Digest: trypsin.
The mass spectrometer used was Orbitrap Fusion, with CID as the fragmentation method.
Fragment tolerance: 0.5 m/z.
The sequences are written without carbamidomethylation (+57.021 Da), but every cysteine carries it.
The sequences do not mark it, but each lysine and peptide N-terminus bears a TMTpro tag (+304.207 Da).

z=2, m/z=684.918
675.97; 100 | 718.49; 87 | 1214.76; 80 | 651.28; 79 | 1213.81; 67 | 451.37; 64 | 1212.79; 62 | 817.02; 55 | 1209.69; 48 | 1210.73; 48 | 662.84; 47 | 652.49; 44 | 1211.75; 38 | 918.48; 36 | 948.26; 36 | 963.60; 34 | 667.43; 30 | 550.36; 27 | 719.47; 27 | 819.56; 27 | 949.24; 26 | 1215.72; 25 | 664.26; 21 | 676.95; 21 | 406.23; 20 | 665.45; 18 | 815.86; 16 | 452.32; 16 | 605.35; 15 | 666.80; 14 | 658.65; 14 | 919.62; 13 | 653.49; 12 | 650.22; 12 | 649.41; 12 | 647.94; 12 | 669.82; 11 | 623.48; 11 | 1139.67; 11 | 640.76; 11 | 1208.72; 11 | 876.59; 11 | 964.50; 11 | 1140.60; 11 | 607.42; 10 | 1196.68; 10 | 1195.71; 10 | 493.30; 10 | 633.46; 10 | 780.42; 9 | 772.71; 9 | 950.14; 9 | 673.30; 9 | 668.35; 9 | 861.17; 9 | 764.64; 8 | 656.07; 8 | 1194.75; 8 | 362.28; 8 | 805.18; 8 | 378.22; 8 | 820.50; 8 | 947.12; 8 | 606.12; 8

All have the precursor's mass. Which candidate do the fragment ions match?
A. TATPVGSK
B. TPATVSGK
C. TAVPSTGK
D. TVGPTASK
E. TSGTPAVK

(E)
A count of matched b and y ions gives 4 for A, 5 for B, 6 for C, 4 for D and 10 for E.

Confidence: 98%
Matched peaks:
- p-18^2+, 675.97
- y4, 718.49
- b4, 651.28
- y1, 451.37
- b7, 918.48
- y7, 963.60
- b3 or y2, 550.36
- y4 M+1, 719.47
- y5, 819.56
- b1, 406.23
- y1 M+1, 452.32
- b7 M+1, 919.62
- y6, 876.59
- y7 M+1, 964.50
- b2, 493.30
- b4-18, 633.46
- a1, 378.22
- y5 M+1, 820.50